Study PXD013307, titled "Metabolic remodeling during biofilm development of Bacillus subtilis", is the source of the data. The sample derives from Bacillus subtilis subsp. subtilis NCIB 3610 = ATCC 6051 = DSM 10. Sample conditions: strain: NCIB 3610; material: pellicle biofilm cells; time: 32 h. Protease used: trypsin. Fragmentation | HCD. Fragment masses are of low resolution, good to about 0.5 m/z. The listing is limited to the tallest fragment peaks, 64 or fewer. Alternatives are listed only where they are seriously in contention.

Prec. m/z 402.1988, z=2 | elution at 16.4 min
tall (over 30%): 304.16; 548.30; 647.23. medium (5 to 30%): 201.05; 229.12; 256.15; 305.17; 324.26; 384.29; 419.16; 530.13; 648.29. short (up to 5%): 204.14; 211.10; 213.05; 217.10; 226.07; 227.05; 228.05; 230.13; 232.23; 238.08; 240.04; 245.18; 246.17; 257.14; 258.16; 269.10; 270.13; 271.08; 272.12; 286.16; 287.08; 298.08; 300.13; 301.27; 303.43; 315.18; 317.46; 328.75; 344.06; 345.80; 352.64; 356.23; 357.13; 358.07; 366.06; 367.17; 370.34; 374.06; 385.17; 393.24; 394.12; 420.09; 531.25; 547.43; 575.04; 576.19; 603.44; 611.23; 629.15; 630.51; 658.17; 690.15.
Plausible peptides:
#1 GVVEDER [99%]
Modifications: none
Precursor mass error: +1.2 ppm
Matched intensity: 74%
Cleavages seen: 4 of 6
Peak identities: {"304.16": "y2", "419.16": "y3", "548.30": "y4", "647.23": "y5", "324.26": "y5++", "256.15": "b3", "385.17": "b4", "286.16": "y2-H2O", "287.08": "y2-NH3", "530.13": "y4-H2O", "238.08": "b3-H2O", "611.23": "b6-H2O", "393.24": "prec-H2O++", "420.09": "y3 13C", "648.29": "y5 13C"}